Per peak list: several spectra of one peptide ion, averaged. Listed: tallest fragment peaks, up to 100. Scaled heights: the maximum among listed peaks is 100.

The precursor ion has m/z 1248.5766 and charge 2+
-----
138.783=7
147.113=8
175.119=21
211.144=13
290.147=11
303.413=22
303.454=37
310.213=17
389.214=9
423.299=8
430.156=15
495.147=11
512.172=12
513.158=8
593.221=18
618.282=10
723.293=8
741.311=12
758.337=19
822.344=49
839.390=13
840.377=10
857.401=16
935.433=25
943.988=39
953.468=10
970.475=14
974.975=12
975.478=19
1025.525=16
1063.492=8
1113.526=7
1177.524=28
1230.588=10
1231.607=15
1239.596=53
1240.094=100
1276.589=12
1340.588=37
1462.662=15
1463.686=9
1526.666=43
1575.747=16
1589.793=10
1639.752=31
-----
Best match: SNN[+0.9840]GSSPLVLWYNQLGM[+15.9949]NDVDR, probability 80%; or SN[+0.9840]NGSSPLVLWYNQLGM[+15.9949]NDVDR, probability 20%
Same sequence; the site is what is uncertain.
Protein: Phosphoenolpyruvate synthase (ppsA, P23538)
Labelled peaks, taking the likeliest candidate: 822.344 y7 | 1526.666 y12 | 1340.588 y11 | 1639.752 y13 | 1177.524 y10 | 935.433 y8 | 175.119 y1 | 975.478 y16++ isotope | 758.337 b8 | 310.213 internal PLV | 1575.747 y13-CH4SO | 857.401 b9 | 1462.662 y12-CH4SO | 970.475 b10 | 839.390 b9-H2O | 211.144 internal PL | 974.975 y16++ | 741.311 b8-NH3 | 1276.589 y11-CH4SO | 290.147 y2 | 953.468 b10-NH3 | 840.377 b9-NH3 | 618.282 y5 | 389.214 y3 | 1463.686 y12-CH4SO isotope | 1063.492 y9 | 423.299 internal PLVL | 1113.526 y10-CH4SO

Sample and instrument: Organism(s): Escherichia coli. Which fragmentation method? HCD.